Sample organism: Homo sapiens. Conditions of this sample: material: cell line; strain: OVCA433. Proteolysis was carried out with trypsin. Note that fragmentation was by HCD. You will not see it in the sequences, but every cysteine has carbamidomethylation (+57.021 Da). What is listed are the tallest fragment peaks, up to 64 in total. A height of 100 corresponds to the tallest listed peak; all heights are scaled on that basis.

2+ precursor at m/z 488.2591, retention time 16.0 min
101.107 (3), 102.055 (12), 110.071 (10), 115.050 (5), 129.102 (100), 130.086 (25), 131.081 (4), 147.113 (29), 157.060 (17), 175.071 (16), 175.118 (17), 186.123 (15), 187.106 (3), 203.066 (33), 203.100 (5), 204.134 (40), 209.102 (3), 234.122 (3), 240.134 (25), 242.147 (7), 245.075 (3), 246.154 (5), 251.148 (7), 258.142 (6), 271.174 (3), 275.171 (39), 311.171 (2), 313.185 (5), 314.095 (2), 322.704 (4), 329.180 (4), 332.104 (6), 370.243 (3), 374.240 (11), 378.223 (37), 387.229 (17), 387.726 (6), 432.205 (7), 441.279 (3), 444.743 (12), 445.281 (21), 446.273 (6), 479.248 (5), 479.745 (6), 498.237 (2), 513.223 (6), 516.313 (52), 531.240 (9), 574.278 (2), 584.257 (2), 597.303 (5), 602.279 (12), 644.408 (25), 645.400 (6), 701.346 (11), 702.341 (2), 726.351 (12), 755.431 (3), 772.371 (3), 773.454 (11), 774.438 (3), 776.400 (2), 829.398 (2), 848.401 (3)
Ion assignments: y_1-H2O = 129.10; y_6 = 516.31; y_2 = 204.13; y_3 = 275.17; y_8-H2O^2 = 378.22; b_2 = 203.07; y_1 = 147.11; y_1-NH3 = 130.09; y_7 = 644.41; y_5 = 445.28; y_8^2 = 387.23; a_2 = 175.07; y_2-H2O = 186.12; b_6 = 602.28; E immonium = 102.06; y_9^2 = 444.74; y_4 = 374.24; y_8 = 773.45; b_7 = 701.35; b_5 = 531.24; prec-NH3^2 = 479.75; y_3-NH3 = 258.14; b_3 = 332.10; internal-AAVA = 313.19; prec-H2O^2 = 479.25; y_7^2 = 322.70; internal-EKA = 329.18; K immonium = 101.11; internal-KAA = 271.17; y_2-NH3 = 187.11; internal-DE = 245.08; internal-KAAV = 370.24; a_6 = 574.28; b_9 = 829.40; internal-EKA-H2O = 311.17; b_3-H2O = 314.10
Peptide matches: {"SDEKAAVAGK": "confident, 99%"}
Calculated monoisotopic mass: 974.5033 Da | Explained intensity: 77% | Bonds covered: 9 of 9 | Species: Homo sapiens | Measured neutral mass: 974.504 Da